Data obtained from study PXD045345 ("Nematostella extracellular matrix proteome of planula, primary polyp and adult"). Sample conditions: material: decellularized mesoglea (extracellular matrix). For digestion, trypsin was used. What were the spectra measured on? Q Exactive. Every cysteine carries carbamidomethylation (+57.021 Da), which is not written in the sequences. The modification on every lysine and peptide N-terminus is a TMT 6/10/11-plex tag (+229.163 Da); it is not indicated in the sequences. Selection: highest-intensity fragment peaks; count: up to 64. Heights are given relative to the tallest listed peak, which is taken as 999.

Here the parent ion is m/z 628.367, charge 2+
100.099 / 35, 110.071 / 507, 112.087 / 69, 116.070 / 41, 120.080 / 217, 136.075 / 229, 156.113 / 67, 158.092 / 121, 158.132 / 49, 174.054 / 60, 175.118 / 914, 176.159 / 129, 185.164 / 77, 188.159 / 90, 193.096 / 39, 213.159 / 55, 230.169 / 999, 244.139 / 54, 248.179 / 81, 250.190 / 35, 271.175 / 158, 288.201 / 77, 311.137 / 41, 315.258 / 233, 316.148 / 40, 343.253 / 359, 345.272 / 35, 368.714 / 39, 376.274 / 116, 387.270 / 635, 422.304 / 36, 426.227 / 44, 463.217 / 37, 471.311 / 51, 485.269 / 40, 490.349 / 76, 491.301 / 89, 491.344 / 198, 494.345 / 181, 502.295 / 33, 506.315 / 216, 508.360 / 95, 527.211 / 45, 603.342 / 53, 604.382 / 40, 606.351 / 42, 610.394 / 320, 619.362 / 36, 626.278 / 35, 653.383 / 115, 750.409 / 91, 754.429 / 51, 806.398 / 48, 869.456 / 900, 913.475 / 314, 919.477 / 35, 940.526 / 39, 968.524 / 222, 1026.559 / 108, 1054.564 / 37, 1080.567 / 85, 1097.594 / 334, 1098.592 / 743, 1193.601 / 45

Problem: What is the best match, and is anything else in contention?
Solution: IYFTDVIR, 99%

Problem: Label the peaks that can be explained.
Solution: 175.12 (y1 +R), 288.20 (y2 +I), 387.27 (y3 +V), 502.30 (y4 +D), 603.34 (y5 +T), 750.41 (y6 +F), 913.48 (y7 +Y), 343.25 (b1 +I), 506.32 (b2 +Y), 653.38 (b3 +F), 754.43 (b4 +T), 869.46 (b5 +D), 968.52 (b6 +V), 158.09 (y1-NH3), 271.18 (y2-NH3), 485.27 (y4-NH3), 315.26 (a1), 940.53 (a6), 619.36 (precursor-H2O^2+), 185.16 (int(VI-CO)), 213.16 (int(VI)), 311.14 (int(YF)), 316.15 (int(TDV)), 463.22 (int(FTDV)), 527.21 (int(YFTD)), 112.09 (imm R-NH3), 120.08 (imm F), 136.08 (imm Y), 230.17 (intact tag)